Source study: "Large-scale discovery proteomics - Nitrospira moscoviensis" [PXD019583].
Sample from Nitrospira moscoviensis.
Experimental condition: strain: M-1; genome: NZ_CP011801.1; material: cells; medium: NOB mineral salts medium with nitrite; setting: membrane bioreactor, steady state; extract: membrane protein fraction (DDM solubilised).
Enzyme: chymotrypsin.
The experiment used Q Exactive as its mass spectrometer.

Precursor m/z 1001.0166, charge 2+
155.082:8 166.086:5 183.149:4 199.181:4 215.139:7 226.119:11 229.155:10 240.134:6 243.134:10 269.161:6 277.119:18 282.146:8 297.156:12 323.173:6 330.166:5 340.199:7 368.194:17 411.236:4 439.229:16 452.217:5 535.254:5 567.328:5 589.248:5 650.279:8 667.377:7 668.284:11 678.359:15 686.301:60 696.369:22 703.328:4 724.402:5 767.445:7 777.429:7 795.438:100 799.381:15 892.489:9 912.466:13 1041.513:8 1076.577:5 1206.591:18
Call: AGPAAAKEVPPSSTTDLIEF [0.99]
Formula: C89H141N21O31; Calculated monoisotopic mass: 2000.0102 Da; Mass error: +4.2 ppm; Intensity explained: 67%; Protein's organism: Nitrospira moscoviensis; Neutral mass: 2000.019 Da
Peaks accounted for: 155.08 [internal GP] | 166.09 [y1] | 215.14 [internal IE-CO] | 226.12 [b3] | 240.13 [internal PAA] | 243.13 [internal IE] | 269.16 [a4] | 277.12 [y2-H2O] | 282.15 [internal PPS] | 297.16 [b4] | 330.17 [internal TDL] | 340.20 [a5] | 368.19 [b5] | 411.24 [a6] | 439.23 [b6] | 567.33 [b7] | 589.25 [internal PSSTTD] | 678.36 [b8-H2O] | 696.37 [b8] | 767.45 [a9] | 777.43 [b9-H2O] | 795.44 [b9] | 892.49 [b10] | 1076.58 [b12] | 1206.59 [y11]